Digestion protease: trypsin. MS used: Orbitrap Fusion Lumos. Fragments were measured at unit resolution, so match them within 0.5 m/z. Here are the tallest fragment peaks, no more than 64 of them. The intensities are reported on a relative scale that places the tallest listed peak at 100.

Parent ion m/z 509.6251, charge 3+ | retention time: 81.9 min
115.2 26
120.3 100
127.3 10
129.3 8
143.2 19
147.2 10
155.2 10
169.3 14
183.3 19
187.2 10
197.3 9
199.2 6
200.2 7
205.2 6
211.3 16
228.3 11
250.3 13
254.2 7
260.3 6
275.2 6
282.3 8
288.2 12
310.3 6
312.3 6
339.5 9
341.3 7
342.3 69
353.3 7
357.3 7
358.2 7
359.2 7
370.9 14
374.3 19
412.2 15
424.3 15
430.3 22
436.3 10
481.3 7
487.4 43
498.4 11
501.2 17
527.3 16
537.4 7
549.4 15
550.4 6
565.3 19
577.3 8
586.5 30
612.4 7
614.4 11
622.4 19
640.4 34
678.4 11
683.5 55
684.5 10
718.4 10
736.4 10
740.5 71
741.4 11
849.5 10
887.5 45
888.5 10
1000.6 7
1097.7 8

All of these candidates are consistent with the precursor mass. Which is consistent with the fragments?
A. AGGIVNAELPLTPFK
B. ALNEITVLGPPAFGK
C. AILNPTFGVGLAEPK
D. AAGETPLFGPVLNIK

AAGETPLFGPVLNIK, option D.

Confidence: 99%
Fragment ions:
m/z 115.2: a_2
m/z 120.3: F immonium
m/z 129.3: y_1-H2O
m/z 143.2: b_2
m/z 147.2: y_1
m/z 200.2: b_3
m/z 260.3: y_2
m/z 342.3: y_6++
m/z 357.3: y_3-NH3
m/z 370.9: y_7++
m/z 374.3: y_3
m/z 412.2: b_5-H2O
m/z 430.3: b_5
m/z 487.4: y_4
m/z 501.2: y_9++
m/z 527.3: b_6
m/z 549.4: y_10++
m/z 577.3: b_12++
m/z 586.5: y_5
m/z 622.4: b_7-H2O
m/z 640.4: b_7
m/z 683.5: y_6
m/z 684.5: y_6 13C
m/z 740.5: y_7
m/z 741.4: y_7 13C
m/z 887.5: y_8
m/z 888.5: y_8 13C
m/z 1000.6: y_9
m/z 1097.7: y_10